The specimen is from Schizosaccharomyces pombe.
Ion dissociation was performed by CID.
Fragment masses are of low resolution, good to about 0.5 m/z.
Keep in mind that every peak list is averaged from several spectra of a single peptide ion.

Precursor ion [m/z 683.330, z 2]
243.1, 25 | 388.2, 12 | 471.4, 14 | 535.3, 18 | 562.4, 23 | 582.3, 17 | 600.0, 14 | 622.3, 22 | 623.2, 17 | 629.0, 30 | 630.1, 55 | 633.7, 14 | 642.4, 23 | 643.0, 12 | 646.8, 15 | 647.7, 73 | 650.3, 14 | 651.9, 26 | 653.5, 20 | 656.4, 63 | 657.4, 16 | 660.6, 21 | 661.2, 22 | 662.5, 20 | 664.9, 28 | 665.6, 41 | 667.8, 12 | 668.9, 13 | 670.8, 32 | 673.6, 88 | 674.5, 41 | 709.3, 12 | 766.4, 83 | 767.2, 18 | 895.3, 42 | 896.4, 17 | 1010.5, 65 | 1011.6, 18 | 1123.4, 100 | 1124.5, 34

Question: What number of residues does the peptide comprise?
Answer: Peptide length = 13 residues.

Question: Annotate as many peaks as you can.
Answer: y4 = 388.2, y5 = 535.3, y6 = 622.3, y7 = 709.3, y8 = 766.4, y9 = 895.3, y10 = 1010.5, y11 = 1123.4, y11++ = 562.4, b2 = 243.1, b4 = 471.4, b5-H2O = 582.3, y9 M+1 = 896.4, y10 M+1 = 1011.6, y11 M+1 = 1124.5

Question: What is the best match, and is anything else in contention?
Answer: IELDEGSSFSGPK, 99%

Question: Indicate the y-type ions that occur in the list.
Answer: y4, y5, y6, y7, y8, y9, y10 and y11.

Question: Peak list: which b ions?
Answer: b2 and b4.